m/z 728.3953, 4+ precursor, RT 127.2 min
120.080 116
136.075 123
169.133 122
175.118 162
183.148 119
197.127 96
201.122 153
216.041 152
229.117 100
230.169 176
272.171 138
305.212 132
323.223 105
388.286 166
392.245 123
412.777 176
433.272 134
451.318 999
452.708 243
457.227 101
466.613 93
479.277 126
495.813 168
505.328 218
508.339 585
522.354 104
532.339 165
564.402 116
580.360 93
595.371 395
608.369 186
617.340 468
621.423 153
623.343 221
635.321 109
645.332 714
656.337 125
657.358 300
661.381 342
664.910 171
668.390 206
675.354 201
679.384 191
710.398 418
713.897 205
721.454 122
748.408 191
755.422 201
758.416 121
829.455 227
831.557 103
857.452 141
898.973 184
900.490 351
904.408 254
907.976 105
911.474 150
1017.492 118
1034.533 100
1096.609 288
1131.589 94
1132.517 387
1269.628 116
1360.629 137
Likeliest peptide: (tmtpro)-SK(tmtpro)PS(ph)PQLSAETPVAALPEFPR
ID confidence: 0.98
Modified residues: a TMTpro tag on the N-terminus, a TMTpro tag on K2 and phosphorylation on S4; Monoisotopic mass: 2909.5549 Da; Precursor error: -1.0 ppm; Explained intensity: 32%; Bond coverage: 12 of 20; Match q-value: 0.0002
Fragment assignments: imm F at 120.080 | y1+ at 175.118 | y2+ at 272.171 | tag ion at 305.212 | b1+ at 392.245 | b2++ at 412.777 | b4-H3PO4++ at 495.813 | b6-H3PO4++ at 608.369 | y5+ at 645.332 | b6++ at 657.358 | b7-H3PO4++ at 664.910 | b7++ at 713.897 | b8-H2O++ at 748.408 | y6+ at 758.416 | y7+ at 829.455 | b10++ at 857.452 | b11-H2O++ at 898.973 | y8+ at 900.490 | b11++ at 907.976 | y10+ at 1096.609

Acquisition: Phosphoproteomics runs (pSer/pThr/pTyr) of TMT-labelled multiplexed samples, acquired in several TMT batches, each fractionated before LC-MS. Experimental condition: fraction: 5. The sample was digested using trypsin. Fragmentation | HCD.